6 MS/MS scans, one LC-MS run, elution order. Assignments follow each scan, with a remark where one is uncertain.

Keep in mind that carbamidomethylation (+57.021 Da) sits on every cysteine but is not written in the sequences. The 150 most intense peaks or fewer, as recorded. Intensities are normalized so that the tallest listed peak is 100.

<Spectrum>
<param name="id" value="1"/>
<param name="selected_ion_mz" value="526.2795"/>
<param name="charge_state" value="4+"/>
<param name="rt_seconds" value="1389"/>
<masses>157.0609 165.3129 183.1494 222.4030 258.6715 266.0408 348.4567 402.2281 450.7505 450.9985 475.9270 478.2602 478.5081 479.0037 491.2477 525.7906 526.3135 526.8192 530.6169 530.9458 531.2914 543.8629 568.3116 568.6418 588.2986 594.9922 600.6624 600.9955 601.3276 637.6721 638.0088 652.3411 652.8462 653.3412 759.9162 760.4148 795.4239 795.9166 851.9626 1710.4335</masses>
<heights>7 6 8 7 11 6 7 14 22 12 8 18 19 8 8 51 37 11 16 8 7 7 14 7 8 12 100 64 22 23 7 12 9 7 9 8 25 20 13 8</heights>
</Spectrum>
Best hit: no reliable match

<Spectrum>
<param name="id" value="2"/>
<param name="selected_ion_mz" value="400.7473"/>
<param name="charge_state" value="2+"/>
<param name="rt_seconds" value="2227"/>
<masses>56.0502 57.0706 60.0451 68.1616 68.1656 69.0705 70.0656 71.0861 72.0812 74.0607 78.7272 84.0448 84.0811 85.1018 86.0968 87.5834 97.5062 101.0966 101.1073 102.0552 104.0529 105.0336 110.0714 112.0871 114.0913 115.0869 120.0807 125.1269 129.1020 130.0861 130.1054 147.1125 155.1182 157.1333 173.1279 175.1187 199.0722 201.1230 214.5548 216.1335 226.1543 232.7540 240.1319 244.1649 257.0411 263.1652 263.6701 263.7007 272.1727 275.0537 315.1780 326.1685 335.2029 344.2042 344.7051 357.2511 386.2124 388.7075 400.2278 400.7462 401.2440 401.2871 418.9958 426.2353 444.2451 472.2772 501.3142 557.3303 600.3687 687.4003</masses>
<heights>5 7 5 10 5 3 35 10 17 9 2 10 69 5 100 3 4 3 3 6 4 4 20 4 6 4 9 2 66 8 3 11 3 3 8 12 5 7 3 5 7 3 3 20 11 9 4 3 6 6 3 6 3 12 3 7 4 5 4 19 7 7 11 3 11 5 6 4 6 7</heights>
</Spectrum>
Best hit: ISKDLPK
Confidence: 0.40
Other possibilities: ISKLDPK [0.30]; none of these [0.30]
The peaks leave doubt about the order of one residue pair.
Fragment assignments for the first candidate:
ion	m/z
y1	147.1125
y2	244.1649
y3	357.2511
y4	472.2772
y5	600.3687
y6	687.4003
y6^2	344.2042
b2	201.1230
b4	444.2451
b5	557.3303
y1-H2O	129.1020
y1-NH3	130.0861
y2-H2O	226.1543
y6-H2O^2	335.2029
b4-H2O	426.2353
a2	173.1279
prec^2	400.7462
int(DLP)	326.1685
imm. S	60.0451
imm. P	70.0656
imm. K-NH3	84.0811
imm. L/I	86.0968
imm. K	101.1073
y1-H2O M+1	130.1054
y6^2 M+1	344.7051
prec^2 M+1	401.2440

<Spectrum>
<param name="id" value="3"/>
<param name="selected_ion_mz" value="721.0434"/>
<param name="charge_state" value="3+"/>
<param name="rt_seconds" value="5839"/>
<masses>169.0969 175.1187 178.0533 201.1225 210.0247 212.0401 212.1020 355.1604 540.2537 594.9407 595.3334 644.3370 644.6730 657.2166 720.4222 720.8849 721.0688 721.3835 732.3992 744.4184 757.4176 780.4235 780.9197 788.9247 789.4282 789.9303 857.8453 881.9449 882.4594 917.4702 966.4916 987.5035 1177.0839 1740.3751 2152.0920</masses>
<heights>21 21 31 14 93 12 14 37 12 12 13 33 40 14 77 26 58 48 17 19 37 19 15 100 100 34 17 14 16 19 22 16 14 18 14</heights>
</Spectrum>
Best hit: LSVEGFRQALSQFLHDGTR
Confidence: 0.55
Other possibilities: none of these [0.45]
Fragment assignments:
ion	m/z
y1	175.1187
b2	201.1225
b8	917.4702
b14^2	788.9247
b14^2 M+1	789.4282
b14^2 M+2	789.9303

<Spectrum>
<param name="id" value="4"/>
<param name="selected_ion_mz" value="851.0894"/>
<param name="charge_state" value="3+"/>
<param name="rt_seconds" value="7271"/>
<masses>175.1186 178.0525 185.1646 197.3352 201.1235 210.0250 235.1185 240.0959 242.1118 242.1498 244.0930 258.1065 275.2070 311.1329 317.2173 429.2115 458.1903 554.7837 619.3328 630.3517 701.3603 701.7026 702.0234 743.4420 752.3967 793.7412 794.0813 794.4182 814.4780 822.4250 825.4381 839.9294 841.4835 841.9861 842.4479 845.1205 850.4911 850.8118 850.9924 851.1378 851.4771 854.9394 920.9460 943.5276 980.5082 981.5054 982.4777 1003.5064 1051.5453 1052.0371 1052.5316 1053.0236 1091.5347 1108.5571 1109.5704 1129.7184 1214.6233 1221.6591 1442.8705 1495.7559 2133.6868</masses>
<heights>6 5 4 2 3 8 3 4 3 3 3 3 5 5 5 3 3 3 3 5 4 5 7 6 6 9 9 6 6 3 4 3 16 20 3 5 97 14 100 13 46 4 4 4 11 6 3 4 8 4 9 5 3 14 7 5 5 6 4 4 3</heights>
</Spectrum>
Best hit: GDPHEMKITSAYLQDIENAYKK
Confidence: 0.90
Fragment assignments:
ion	m/z
y2	275.2070
y6	752.3967
y8	980.5082
y9	1108.5571
y9^2	554.7837
y10	1221.6591
y14^2	822.4250
y20^3	793.7412
y9-NH3	1091.5347
a3	242.1118
y20^3 M+1	794.0813
y20^3 M+2	794.4182
y8 M+1	981.5054

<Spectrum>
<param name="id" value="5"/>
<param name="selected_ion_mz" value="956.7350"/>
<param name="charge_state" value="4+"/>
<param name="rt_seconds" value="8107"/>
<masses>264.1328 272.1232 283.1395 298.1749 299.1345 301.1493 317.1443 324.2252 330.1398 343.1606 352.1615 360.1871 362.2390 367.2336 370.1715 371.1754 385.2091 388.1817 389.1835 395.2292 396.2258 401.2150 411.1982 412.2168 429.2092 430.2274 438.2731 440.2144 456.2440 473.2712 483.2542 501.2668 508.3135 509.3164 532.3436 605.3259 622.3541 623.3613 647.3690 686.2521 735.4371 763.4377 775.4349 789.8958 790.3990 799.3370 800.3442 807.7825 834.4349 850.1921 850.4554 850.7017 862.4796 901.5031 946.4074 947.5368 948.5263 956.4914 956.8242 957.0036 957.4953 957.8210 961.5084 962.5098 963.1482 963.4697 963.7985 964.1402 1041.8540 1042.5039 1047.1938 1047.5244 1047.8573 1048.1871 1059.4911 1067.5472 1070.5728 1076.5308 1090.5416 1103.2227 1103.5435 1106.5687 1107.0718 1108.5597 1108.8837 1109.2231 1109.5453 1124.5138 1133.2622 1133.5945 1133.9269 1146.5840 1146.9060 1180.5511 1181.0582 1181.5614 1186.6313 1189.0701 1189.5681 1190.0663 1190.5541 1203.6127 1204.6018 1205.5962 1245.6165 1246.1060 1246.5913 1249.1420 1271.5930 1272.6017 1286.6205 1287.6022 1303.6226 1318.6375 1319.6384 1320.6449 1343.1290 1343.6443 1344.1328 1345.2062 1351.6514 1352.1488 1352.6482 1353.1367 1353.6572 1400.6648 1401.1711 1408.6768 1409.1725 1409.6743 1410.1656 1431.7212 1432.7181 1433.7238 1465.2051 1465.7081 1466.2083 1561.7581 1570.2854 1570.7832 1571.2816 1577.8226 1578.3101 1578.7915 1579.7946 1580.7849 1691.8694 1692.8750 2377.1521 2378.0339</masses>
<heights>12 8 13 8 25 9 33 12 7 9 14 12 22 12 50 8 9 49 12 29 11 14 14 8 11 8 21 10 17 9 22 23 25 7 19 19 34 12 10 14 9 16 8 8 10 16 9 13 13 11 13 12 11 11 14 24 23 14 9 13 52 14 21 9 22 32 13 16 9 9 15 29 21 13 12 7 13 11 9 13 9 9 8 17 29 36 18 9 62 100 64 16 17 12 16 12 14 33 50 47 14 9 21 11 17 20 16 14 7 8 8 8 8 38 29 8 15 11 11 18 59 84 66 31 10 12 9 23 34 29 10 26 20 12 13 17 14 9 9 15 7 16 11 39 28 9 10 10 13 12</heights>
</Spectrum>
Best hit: unidentified

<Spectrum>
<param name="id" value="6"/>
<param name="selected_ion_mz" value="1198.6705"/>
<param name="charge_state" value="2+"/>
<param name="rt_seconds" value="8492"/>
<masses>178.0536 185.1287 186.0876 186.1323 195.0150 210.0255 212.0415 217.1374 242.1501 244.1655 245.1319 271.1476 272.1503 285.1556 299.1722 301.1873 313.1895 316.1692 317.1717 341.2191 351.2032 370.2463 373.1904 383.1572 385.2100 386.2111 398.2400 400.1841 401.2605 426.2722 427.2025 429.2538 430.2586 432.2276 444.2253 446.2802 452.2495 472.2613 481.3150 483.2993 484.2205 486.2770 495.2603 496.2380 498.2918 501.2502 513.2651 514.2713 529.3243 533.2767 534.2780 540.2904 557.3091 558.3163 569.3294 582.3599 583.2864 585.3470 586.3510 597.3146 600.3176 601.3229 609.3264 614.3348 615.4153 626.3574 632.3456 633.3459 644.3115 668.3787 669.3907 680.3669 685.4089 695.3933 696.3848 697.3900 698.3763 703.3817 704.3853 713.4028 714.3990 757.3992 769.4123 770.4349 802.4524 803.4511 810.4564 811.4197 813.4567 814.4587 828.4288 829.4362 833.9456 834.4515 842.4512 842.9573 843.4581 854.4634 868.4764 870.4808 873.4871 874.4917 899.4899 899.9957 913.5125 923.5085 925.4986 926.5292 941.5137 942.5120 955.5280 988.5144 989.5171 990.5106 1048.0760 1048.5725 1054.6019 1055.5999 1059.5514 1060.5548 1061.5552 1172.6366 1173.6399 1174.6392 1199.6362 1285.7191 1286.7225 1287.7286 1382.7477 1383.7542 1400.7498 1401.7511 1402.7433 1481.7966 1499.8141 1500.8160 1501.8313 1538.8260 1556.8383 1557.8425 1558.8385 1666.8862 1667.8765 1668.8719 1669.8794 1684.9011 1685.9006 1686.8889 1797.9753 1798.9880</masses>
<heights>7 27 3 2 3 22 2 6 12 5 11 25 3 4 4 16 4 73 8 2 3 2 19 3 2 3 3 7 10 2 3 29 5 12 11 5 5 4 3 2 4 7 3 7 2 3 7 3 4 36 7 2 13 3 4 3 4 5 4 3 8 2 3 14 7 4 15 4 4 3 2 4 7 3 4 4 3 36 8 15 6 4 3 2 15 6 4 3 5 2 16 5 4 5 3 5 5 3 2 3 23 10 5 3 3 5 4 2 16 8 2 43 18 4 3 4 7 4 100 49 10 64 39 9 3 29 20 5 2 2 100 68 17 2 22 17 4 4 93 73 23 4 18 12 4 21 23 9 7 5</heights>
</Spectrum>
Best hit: not identified

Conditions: Species in the dataset: Homo sapiens and Mus musculus. Proteolysis was carried out with trypsin. Instrument | Q Exactive.